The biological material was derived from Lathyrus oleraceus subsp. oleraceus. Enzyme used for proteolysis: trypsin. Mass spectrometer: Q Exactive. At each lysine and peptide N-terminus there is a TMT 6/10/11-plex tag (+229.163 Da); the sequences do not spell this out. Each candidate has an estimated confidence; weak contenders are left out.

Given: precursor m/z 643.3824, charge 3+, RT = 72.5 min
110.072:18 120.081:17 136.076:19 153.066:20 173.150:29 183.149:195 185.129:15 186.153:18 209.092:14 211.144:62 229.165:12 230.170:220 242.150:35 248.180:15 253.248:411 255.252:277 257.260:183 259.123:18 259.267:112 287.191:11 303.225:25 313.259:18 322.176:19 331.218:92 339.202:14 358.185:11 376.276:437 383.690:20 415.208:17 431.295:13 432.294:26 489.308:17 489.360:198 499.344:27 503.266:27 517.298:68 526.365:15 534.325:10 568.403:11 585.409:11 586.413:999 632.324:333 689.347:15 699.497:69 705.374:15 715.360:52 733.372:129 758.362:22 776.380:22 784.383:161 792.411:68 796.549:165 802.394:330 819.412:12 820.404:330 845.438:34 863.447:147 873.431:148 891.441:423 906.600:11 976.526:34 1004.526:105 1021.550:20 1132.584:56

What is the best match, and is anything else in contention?
TWDTSALQPLPLK, probability 0.99

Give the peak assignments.
PL-28 internal at 183.15; AL internal at 185.13; PL internal at 211.14; tag ion at 230.17; LQ internal at 242.15; a1 at 303.23; b1 at 331.22; LQP internal at 339.20; y1 at 376.28; y2 at 489.36; b2 at 517.30; y3-18 at 568.40; y3 at 586.41; b3 at 632.32; y4 at 699.50; a4 at 705.37; b4-18 at 715.36; b4 at 733.37; a5 at 792.41; y5 at 796.55; b5-18 at 802.39; b5 at 820.40; a6 at 863.45; b6-18 at 873.43; b6 at 891.44; a7 at 976.53; b7 at 1004.53; b8 at 1132.58

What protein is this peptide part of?
CBM20 domain-containing protein (KIW84_066600, A0A9D4WIK2, Pisum sativum), residues 230 to 242.

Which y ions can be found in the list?
y1, y2, y3, y4 and y5.